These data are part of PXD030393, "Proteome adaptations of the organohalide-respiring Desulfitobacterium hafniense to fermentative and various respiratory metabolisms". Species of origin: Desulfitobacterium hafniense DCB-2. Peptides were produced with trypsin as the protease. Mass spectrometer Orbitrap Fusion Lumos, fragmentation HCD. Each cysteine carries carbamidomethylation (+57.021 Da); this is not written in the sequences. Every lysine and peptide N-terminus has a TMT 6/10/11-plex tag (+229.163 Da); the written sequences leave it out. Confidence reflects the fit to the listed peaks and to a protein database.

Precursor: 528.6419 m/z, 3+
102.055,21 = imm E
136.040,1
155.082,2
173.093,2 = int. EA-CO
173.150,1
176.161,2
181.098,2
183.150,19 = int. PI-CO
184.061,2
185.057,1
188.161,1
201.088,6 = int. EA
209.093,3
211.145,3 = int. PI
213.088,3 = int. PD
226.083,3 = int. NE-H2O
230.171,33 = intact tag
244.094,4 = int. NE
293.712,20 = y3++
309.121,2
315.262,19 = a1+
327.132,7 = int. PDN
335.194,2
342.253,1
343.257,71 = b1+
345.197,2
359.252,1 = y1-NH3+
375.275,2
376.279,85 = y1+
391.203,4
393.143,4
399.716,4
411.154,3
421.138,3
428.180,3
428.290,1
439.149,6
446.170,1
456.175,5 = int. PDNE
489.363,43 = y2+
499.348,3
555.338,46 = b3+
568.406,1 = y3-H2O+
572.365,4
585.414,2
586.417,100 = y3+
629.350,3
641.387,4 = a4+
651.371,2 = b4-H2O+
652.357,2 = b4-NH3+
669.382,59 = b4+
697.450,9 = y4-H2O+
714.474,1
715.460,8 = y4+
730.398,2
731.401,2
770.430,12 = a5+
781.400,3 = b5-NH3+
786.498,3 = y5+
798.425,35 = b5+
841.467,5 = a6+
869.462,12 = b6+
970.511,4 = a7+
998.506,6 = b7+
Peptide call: IPDNEAEPIK
Confidence: 99%
Mods: only the fixed ones
Error: +4.2 ppm
Matched intensity: 90%
Species: Desulfitobacterium hafniense
Order taken from the database: P2-D3